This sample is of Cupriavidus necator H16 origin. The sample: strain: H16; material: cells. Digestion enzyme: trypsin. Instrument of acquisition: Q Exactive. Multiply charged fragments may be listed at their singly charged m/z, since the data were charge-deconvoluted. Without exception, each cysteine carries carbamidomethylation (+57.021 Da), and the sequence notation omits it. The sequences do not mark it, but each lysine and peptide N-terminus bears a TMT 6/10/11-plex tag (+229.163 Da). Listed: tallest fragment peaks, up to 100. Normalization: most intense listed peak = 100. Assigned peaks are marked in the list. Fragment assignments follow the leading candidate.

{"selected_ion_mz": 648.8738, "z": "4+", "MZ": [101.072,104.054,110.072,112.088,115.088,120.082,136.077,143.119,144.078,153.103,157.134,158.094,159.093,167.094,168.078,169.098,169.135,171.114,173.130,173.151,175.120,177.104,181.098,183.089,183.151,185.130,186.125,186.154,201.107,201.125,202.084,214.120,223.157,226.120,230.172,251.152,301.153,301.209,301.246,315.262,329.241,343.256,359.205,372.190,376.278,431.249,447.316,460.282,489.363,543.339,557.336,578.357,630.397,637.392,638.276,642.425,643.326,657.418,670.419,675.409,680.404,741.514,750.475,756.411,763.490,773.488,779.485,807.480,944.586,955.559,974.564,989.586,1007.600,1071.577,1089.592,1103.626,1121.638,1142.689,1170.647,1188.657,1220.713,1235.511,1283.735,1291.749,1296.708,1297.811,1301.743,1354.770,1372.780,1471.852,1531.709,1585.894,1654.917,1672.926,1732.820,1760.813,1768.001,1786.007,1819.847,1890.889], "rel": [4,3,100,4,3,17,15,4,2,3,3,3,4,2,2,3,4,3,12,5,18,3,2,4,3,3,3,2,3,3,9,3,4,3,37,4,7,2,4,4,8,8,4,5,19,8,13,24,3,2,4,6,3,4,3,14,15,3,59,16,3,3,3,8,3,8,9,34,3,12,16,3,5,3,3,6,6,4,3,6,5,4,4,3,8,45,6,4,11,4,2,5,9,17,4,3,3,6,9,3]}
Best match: no confident match
Precursor neutral mass: 2591.466 Da